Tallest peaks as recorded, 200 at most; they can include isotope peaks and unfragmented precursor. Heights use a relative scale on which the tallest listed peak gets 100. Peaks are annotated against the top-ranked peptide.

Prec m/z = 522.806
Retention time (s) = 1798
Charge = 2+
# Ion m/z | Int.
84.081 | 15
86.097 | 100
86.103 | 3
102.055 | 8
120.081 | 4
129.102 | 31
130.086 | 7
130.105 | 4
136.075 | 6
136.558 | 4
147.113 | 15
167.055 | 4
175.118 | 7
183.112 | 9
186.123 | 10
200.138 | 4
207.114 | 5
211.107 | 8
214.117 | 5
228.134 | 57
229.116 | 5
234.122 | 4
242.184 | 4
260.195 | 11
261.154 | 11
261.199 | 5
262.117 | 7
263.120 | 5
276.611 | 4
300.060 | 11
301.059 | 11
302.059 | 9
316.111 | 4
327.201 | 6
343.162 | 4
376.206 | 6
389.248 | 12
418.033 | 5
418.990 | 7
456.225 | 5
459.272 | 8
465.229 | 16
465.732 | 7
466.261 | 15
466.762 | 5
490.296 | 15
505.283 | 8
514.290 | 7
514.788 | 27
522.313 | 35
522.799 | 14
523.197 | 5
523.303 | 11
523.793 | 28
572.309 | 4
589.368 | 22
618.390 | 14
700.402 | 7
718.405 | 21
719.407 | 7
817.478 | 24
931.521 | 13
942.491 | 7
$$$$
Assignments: y1 (147.11); y2 (261.15); y3 (389.25); y5 (589.37); y6 (718.41); y7 (817.48); y8 (931.52); y8++ (466.26); b2 (228.13); b3 (327.20); y1-H2O (129.10); y1-NH3 (130.09); y6-H2O (700.40); b2-NH3 (211.11); a2 (200.14); precursor-NH3++ (514.29); int NV-CO (186.12); int NV (214.12); int VE (229.12); int IK (242.18); int NVE (343.16); imm. K-NH3 (84.08); imm. L/I (86.10); imm. E (102.06); y1-H2O iso1 (130.11); y8++ iso1 (466.76); y6 iso1 (719.41)
Peptide call: INVESIKNK
Probability correct: 0.99
Modifications: none
Formula: C45H81N13O15
Backbone bonds with an ion: 7 of 8
From protein: Beta-ketoacyl synthase (BATR1942_00930, A0ABM9SYB9)
Residues: 14-22
Observed mass: 1043.597 Da

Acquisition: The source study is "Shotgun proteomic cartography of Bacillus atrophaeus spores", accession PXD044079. The sample material stems from Bacillus atrophaeus ATCC 9372. Sample details: strain: ATCC 9372; material: spores; extract: SDS-PAGE single band, trypsin digest. The protease here was trypsin. What were the spectra measured on? Q Exactive HF.